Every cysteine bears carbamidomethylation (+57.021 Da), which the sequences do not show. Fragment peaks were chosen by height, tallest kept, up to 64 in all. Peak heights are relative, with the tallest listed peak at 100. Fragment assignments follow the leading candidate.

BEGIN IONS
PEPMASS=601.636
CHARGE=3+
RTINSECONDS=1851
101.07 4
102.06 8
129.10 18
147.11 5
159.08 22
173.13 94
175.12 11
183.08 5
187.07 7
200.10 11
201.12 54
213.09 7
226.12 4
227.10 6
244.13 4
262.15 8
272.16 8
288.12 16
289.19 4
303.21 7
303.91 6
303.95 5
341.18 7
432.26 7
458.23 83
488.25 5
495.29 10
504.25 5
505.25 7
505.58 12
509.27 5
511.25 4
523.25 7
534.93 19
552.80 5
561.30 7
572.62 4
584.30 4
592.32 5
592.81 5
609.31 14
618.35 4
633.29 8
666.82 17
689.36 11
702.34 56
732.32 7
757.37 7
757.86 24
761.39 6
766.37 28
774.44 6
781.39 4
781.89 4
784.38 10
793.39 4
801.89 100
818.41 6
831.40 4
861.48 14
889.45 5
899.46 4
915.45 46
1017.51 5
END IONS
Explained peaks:
ion	m/z
y1 +R	175.12
y4 +EAE	504.25
y5 +E	633.29
y8++ +KQK	509.27
y10++ +AE	609.31
y11++ +D	666.82
y12++ +A	702.34
y13++ +Q	766.37
y13+++	511.25
y14++ +A	801.89
y14+++	534.93
y15+++ +L	572.62
b2 +SL	201.12
b3 +A	272.16
y13-H2O++	757.37
y13-NH3++	757.86
a2	173.13
internal-AD	187.07
internal-AQ	200.10
immonium Q	101.07
immonium E	102.06
Peptide matches: {"SLAQADAEKQKEEAER": "99%"}
Monoisotopic mass: 1801.8806 Da
Cleavages seen: 10 of 15
Order taken from the database: A7-E8, K9-K11, E13-E15
Probably mixed in: TGEPEQEAVSR, charge 2, m/z 601.79; its peaks: b2 159.08, y2 262.15, b3 288.12, y4 432.26, y5 561.30, y6 689.36, y8 915.45

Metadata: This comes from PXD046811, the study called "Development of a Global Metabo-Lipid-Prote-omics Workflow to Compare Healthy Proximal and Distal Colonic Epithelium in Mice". Species of origin: Mus musculus. Recorded for this sample: genotype: wild type; health: healthy. The digestion used trypsin. Instrument: Q Exactive HF-X (fragmentation by HCD).